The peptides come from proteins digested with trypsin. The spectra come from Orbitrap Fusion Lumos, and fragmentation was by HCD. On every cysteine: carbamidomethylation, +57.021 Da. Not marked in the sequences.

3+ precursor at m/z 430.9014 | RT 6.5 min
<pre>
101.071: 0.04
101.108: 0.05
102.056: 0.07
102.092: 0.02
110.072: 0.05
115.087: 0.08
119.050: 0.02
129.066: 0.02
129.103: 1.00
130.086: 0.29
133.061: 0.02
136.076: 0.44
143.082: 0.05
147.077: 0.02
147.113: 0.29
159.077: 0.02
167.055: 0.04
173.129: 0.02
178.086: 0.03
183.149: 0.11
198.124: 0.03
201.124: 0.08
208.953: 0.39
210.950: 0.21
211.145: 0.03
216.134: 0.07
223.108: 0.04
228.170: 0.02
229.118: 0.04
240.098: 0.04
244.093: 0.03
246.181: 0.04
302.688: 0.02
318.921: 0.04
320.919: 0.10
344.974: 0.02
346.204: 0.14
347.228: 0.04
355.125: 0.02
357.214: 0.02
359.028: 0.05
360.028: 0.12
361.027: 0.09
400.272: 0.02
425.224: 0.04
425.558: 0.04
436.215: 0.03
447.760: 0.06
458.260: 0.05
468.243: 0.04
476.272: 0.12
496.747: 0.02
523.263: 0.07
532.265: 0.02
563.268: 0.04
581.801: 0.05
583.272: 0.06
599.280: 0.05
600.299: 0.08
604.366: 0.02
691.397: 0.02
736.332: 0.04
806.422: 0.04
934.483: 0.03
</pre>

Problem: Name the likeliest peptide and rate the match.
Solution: KVEQDSKETVK, probability 99%

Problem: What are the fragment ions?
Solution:
101.071	immonium Q
101.108	a1
102.056	immonium E
129.103	y1-H2O
130.086	y1-NH3
147.113	y1
211.145	b2-NH3
228.170	b2
246.181	y2
302.688	y5 2+
346.204	y6 2+
347.228	y3
357.214	b3
425.224	prec-NH3 3+
425.558	prec-NH3 3+ isotope
458.260	y4-H2O
468.243	b4-NH3
476.272	y4
523.263	b9 2+
532.265	y9 2+
581.801	y10 2+
583.272	b5-NH3
600.299	b5
604.366	y5
691.397	y6
806.422	y7
934.483	y8